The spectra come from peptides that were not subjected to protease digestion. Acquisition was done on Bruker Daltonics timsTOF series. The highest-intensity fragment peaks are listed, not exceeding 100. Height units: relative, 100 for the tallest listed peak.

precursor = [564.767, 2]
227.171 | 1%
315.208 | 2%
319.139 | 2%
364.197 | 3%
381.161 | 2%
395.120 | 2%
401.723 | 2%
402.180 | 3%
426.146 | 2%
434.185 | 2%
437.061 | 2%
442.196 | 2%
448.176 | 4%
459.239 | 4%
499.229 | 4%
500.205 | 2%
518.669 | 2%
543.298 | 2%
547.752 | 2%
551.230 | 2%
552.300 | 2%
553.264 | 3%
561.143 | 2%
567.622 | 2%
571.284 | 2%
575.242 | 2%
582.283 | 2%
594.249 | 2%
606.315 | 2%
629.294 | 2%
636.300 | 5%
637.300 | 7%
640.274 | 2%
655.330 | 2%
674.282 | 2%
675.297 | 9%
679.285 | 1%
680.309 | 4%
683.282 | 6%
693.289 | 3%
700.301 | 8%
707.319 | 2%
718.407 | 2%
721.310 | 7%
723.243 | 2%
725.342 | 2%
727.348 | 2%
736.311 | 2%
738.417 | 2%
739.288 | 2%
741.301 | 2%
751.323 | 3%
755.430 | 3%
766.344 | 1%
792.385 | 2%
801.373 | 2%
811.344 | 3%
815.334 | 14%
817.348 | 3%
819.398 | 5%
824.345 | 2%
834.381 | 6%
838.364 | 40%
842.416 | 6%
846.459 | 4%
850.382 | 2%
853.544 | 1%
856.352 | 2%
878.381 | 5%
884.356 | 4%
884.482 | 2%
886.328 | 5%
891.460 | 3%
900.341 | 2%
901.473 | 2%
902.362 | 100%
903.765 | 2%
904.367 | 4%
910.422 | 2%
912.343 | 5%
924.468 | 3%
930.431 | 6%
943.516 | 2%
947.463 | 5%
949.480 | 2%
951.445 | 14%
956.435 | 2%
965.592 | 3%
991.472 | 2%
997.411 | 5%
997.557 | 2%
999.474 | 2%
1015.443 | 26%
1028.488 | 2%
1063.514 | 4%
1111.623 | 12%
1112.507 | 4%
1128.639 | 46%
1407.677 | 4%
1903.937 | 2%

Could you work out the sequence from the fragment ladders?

The neutral mass calculated from the precursor m/z 564.767 and charge 2+ is 1127.519 Da.

Reading the y ions from the C-terminus, with water plus a proton (19.018) as the start:
y? 553.264: +534.246 = residues left unassigned
y? 700.301: +147.037 = M(+15.99)
y? 815.334: +115.033 = D
y? 902.362: +87.028 = S
y? 1015.443: +113.081 = L/I
The last y ion falls 113.08 short of MH+, which corresponds to L/I

We read the b series from the N-terminus, starting from a proton (1.007):
b2 227.171: +226.164 = perhaps L/I + L/I
b? 819.398: +592.227 = residues left unassigned
b? 947.463: +128.065 = Q
From: last b ion; to: whole peptide (MH+ - H2O); difference: 163.05 = Y

b 819.398 plus y 553.264 differs from the neutral mass plus two protons by 243.13 = a gap that may be D + K, or R + S (this step gives no order)

Result: LLSDM(ox)<243.13>QY, incomplete where a mass is shown. I and L are not distinguished.

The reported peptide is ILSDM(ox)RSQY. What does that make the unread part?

Gap 243.13 -> RS (243.133)
The peptide's calculated mass is 1127.528 Da.

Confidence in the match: 0.99
What each peak is:
m/z 227.171: b2
m/z 499.229: y8-18(2+)
m/z 553.264: y4
m/z 636.300: y5-64
m/z 683.282: y5-17
m/z 700.301: y5
m/z 751.323: y6-64
m/z 801.373: b7-18
m/z 815.334: y6
m/z 819.398: b7
m/z 838.364: y7-64
m/z 884.356: y7-18
m/z 902.362: y7
m/z 930.431: b8-17
m/z 947.463: b8
m/z 951.445: y8-64
m/z 997.411: y8-18
m/z 1015.443: y8